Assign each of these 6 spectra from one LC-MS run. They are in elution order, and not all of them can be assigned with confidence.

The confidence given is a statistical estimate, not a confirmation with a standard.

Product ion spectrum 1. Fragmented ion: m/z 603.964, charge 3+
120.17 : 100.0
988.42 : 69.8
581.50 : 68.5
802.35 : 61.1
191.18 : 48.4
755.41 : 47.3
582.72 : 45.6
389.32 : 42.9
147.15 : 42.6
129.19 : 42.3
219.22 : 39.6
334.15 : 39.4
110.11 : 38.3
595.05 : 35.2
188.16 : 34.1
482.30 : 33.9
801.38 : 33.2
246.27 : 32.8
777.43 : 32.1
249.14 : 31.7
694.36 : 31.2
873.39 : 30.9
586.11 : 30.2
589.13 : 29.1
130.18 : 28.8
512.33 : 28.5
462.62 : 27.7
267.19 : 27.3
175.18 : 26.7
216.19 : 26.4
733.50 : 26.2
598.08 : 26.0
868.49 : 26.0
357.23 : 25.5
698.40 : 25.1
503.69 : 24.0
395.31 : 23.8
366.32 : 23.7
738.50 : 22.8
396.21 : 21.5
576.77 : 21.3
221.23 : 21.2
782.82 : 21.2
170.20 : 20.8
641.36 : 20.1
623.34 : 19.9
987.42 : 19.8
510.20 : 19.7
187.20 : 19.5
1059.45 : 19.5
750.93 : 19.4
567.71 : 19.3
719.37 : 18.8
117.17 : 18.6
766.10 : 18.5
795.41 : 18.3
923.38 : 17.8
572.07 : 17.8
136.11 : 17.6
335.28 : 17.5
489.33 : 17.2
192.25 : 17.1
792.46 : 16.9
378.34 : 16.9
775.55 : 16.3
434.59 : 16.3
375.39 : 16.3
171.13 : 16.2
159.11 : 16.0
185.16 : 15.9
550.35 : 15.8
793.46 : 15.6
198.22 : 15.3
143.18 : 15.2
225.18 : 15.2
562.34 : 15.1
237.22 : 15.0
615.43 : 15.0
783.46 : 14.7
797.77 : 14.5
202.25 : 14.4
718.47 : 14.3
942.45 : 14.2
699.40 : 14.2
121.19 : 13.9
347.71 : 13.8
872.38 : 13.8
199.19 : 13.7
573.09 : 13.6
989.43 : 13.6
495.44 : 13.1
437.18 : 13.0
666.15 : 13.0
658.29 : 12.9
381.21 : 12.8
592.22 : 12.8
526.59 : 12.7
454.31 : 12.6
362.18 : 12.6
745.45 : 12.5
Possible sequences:
1) (+57.02)-SAEHVLTM(+15.99)LNEHEVK - 50%
2) SAEH(+57.02)VLTM(+15.99)LNEHEVK - 15%
3) other - 35%
Positional isomers that this scan does not fully resolve.
Peak assignments for the leading candidate: y6 at 755.41 | b7-H2O++ at 389.32 | y1 at 147.15 | y1-H2O at 129.19 | Imm-H at 110.11 | a2 at 188.16 | b4 at 482.30 | y2 at 246.27 | b6 at 694.36 | y4 at 512.33 | b2 at 216.19 | y12++ at 733.50 | y7 at 868.49 | y3-H2O at 357.23 | b13++ at 782.82 | y5 at 641.36 | y5-H2O at 623.34 | a1 at 117.17 | b7 at 795.41 | y3 at 375.39 | y10++ at 615.43 | b12++ at 718.47 | b8 at 942.45 | b6++ at 347.71

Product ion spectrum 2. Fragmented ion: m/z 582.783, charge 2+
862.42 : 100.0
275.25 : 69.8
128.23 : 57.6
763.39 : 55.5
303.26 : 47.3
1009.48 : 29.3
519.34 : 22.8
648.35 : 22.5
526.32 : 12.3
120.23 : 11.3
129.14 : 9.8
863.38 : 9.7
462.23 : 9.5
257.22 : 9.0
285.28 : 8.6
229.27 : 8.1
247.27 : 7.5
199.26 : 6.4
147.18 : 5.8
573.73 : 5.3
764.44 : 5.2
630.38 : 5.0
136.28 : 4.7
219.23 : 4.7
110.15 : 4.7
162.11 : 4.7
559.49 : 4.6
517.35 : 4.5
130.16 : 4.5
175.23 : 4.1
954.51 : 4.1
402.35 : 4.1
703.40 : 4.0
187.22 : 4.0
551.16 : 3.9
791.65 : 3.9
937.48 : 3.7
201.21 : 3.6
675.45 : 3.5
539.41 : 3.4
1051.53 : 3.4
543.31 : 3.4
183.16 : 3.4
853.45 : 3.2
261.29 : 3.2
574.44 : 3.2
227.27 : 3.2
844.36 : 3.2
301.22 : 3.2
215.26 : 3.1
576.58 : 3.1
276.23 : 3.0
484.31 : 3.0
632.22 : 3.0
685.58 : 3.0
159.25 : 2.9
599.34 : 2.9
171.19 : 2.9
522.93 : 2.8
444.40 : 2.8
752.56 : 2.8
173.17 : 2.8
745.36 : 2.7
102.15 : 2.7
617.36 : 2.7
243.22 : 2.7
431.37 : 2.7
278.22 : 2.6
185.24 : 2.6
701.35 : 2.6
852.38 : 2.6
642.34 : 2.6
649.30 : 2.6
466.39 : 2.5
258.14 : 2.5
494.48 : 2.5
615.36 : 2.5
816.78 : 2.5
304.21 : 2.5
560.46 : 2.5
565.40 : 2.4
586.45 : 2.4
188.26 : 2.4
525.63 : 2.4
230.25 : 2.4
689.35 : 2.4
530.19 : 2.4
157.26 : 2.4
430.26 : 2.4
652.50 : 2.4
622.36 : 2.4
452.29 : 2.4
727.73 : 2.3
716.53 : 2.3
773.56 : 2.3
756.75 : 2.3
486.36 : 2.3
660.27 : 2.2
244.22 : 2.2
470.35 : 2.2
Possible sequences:
1) (+42.01)-IFVDEGPSMK - 65%
2) other - 35%
Peak assignments: y8 at 862.42 | a2 at 275.25 | a1 at 128.23 | y7 at 763.39 | b2 at 303.26 | y9 at 1009.48 | y5 at 519.34 | y6 at 648.35 | Imm-F at 120.23 | y8 iso1 at 863.38 | y4 at 462.23 | b2-H2O at 285.28 | y1 at 147.18 | y7 iso1 at 764.44 | y6-H2O at 630.38 | b4 at 517.35 | b3 at 402.35 | b6 at 703.40 | y7-H2O at 745.36 | y2 at 278.22 | y6 iso1 at 649.30

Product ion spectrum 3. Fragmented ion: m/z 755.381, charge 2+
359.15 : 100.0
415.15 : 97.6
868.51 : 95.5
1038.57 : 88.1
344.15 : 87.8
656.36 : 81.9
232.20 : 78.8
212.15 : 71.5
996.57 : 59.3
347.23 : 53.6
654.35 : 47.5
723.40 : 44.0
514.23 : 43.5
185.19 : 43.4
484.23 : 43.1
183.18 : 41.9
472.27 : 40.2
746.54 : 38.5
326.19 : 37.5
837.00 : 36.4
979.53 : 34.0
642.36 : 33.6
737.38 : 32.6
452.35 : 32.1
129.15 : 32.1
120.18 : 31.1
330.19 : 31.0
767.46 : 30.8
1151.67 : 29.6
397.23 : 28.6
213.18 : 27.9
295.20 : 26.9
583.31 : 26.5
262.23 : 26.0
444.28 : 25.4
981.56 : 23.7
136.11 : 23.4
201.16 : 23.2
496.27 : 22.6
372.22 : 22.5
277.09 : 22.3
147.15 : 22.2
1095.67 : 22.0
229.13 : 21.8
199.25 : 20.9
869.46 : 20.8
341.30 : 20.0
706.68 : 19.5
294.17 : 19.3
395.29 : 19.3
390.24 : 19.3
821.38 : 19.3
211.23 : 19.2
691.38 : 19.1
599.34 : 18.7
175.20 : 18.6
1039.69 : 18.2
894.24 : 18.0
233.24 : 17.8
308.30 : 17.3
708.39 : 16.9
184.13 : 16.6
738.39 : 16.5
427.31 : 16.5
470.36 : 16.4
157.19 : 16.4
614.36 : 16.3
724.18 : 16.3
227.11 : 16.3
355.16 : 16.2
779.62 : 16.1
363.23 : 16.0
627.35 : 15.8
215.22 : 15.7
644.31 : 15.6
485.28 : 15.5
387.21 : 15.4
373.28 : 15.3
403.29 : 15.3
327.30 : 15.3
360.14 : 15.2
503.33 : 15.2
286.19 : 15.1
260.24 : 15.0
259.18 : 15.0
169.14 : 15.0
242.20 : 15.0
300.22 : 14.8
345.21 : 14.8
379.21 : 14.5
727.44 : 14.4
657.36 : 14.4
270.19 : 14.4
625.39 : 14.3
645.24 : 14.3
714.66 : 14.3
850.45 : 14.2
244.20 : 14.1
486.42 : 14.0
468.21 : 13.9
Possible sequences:
1) (+42.01)-EGDAVQLVGFGTFK - 80%
2) other - 20%
Peak assignments: b4 at 415.15 | y8 at 868.51 | b3 at 344.15 | y6 at 656.36 | y9 at 996.57 | b5 at 514.23 | prec-H2O++ at 746.54 | b3-H2O at 326.19 | b6 at 642.36 | b7-H2O at 737.38 | y4 at 452.35 | y1-H2O at 129.15 | Imm-F at 120.18 | b4-H2O at 397.23 | a2 at 201.16 | b5-H2O at 496.27 | y1 at 147.15 | y10 at 1095.67 | b2 at 229.13 | y8 iso1 at 869.46 | y2 at 294.17 | y3 at 395.29 | y5 at 599.34 | a6 at 614.36 | a4 at 387.21 | y6 iso1 at 657.36 | y8-H2O at 850.45

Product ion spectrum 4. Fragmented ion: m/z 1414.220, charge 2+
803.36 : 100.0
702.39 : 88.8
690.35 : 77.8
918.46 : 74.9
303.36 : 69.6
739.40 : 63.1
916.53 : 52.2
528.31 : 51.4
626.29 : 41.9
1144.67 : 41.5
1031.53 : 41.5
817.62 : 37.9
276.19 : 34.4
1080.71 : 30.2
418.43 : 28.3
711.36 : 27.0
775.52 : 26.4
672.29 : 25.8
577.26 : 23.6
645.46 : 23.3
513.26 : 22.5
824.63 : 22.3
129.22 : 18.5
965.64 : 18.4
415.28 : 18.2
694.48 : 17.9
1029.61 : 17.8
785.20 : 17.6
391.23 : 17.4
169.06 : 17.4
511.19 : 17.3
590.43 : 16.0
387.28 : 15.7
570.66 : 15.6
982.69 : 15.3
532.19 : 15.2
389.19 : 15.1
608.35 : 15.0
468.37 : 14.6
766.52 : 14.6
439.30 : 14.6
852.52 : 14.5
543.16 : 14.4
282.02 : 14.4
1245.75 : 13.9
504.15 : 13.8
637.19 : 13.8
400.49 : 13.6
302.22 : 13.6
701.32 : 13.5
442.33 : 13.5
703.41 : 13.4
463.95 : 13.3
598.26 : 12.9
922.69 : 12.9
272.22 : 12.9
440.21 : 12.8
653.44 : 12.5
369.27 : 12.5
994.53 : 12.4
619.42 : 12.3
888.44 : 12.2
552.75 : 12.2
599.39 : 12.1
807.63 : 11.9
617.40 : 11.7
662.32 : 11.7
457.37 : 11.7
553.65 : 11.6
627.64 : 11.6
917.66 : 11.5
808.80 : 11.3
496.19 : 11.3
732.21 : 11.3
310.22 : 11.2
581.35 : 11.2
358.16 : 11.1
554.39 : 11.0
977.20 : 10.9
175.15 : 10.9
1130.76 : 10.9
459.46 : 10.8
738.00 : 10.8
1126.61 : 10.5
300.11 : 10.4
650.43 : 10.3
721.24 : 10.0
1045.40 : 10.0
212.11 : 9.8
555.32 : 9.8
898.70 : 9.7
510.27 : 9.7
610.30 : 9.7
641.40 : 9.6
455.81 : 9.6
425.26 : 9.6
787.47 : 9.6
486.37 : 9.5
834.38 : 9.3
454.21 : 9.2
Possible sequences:
1) M(+15.99)KDDAIIILDPVNQDVITDGLNN(+0.98)GVK - 98%
Calculated monoisotopic mass: 2826.4321 Da
Backbone bonds with an ion: 17 of 25
Peak assignments: b7 at 803.36 | y7 at 702.39 | b6 at 690.35 | y9 at 918.46 | y3 at 303.36 | b8 at 916.53 | b10 at 1144.67 | y10 at 1031.53 | y8 at 817.62 | b2 at 276.19 | a7 at 775.52 | b6-H2O at 672.29 | b5 at 577.26 | y6 at 645.46 | b9 at 1029.61 | b3 at 391.23 | y5 at 532.19 | y12 at 1245.75 | y7 iso1 at 703.41 | a6 at 662.32 | b8 iso1 at 917.66 | y11 at 1130.76 | b10-H2O at 1126.61

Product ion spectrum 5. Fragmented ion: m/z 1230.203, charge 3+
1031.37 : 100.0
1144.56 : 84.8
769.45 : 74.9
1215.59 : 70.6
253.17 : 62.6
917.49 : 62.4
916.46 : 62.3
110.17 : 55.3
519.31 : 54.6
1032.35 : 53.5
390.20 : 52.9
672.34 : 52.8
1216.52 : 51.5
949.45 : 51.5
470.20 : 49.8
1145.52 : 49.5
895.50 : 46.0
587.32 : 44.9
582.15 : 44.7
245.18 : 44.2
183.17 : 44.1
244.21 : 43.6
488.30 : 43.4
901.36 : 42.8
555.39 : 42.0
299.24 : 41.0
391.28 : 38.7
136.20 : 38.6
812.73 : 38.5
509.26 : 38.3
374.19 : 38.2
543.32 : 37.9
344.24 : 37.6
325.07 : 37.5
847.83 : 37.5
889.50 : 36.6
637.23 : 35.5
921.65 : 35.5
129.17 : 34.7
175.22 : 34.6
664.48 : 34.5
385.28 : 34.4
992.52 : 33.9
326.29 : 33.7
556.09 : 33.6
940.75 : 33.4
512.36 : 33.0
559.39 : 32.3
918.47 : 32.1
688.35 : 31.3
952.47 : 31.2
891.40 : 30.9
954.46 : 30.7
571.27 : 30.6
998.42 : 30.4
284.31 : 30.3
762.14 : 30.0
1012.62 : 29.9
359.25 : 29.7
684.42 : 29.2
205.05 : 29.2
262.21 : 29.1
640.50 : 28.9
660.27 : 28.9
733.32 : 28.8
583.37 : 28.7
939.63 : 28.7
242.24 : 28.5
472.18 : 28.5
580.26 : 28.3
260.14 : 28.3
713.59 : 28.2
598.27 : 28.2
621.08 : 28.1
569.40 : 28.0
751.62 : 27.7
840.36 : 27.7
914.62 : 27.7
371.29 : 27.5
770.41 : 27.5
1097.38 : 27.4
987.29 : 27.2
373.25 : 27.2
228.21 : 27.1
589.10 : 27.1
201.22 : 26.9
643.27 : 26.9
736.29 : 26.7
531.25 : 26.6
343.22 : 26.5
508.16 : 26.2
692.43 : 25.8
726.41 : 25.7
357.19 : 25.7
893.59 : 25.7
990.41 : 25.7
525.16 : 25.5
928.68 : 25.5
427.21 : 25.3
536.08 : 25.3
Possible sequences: no peptide assigned

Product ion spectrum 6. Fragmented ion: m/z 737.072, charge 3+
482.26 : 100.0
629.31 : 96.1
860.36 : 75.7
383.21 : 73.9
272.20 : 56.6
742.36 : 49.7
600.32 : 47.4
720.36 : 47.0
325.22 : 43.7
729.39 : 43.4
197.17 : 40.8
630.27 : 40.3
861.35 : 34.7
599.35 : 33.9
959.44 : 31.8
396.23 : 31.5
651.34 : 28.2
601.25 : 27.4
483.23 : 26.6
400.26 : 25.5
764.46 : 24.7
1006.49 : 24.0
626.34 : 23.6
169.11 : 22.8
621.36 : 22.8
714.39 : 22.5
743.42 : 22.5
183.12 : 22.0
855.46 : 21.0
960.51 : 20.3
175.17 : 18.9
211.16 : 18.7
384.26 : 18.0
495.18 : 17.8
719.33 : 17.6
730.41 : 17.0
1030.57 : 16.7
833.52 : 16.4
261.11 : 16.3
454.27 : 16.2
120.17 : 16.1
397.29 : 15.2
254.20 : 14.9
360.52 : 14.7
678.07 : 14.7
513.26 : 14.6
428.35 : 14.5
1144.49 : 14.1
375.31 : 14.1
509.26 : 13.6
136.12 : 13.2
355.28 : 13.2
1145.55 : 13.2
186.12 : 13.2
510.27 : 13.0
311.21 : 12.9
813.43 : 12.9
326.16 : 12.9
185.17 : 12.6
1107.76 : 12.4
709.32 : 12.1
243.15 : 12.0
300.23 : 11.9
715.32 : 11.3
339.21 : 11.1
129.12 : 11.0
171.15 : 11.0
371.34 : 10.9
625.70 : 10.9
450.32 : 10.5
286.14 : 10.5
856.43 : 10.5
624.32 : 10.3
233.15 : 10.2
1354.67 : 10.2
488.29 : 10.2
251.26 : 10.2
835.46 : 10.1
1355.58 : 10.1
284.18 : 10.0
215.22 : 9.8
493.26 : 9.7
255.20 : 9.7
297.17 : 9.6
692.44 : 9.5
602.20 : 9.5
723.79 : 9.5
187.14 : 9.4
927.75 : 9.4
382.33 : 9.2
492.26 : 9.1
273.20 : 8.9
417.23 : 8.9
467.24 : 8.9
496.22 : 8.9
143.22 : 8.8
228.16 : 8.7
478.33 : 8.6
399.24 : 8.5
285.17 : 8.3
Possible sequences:
1) (+26.02)-VAGEVFILPLNAVMESLQPR - 90%
Calculated monoisotopic mass: 2208.1977 Da
Backbone bonds with an ion: 15 of 19
Peak assignments: b5 at 482.26 | b6 or y11++ at 629.31 | y7 at 860.36 | b4 at 383.21 | y2 at 272.20 | b7 at 742.36 | y5 at 600.32 | y6 at 729.39 | b2 at 197.17 | y7 iso1 at 861.35 | y8 at 959.44 | b5 iso1 at 483.23 | y3 at 400.26 | b12++ at 626.34 | a2 at 169.11 | a7 at 714.39 | b7 iso1 at 743.42 | b8 at 855.46 | y8 iso1 at 960.51 | y1 at 175.17 | b4 iso1 at 384.26 | y6 iso1 at 730.41 | y9 at 1030.57 | a5 at 454.27 | Imm-F at 120.17 | b3 or y2-H2O at 254.20 | y12++ at 678.07 | y4 at 513.26 | y10 at 1144.49 | b8 iso1 at 856.43 | y12 at 1354.67 | y12 iso1 at 1355.58

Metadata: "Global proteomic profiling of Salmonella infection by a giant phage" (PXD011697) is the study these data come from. Conditions of this sample: organism: Salmonella enterica serovar Typhimurium; material: cells; medium: M9CA medium with glucose. Cleavage enzyme: trypsin. Instrument used: Orbitrap Fusion Lumos. Low-resolution MS/MS; allow 0.5 m/z on fragment masses.